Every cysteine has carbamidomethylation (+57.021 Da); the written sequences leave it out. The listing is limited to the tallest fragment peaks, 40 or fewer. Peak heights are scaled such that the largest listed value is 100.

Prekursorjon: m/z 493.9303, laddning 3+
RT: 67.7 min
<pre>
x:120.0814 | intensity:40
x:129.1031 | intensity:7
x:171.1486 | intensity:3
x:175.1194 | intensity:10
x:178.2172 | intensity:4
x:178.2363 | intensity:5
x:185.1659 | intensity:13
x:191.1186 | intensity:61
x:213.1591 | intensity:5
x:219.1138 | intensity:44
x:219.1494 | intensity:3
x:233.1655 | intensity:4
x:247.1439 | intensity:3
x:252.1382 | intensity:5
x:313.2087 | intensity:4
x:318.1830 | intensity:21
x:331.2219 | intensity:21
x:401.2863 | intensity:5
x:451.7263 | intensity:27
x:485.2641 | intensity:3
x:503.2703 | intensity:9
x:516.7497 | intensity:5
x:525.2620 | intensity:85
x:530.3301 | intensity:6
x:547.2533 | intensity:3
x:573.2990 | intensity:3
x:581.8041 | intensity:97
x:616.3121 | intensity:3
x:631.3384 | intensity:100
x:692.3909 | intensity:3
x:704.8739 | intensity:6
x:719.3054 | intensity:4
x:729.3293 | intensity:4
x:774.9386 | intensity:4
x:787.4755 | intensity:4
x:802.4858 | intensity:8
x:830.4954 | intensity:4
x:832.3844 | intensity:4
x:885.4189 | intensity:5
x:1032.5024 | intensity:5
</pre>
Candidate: AFVIFGVQDGDRR - 99%
PTMs: none
Monoisotopic mass: 1478.7630 Da
Explained intensity: 88%
Cleavages seen: 8 of 12
Source protein: Complement C3 (C3, Q2UVX4)
Annotation:
  175.12 y1
  331.22 y2
  503.27 y4
  252.14 y4++
  451.73 y8++
  525.26 y9++
  581.80 y10++
  631.34 y11++
  704.87 y12++
  219.11 b2
  318.18 b3
  313.21 y2-H2O
  485.26 y4-H2O
  729.33 y6-NH3
  885.42 y8-NH3
  516.75 y9-NH3++
  191.12 a2
  185.17 int. VI-CO
  213.16 int. VI
  219.15 int. FV-CO
  247.14 int. FV
  120.08 F immonium

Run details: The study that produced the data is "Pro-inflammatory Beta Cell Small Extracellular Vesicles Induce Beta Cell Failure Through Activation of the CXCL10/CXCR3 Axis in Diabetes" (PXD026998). Material from Mus musculus was analysed. Sample conditions: strain: MIN6; material: small extracellular vesicles from beta cells. Digestion: trypsin. Precursors were fragmented using HCD; instrument: Orbitrap Fusion Lumos.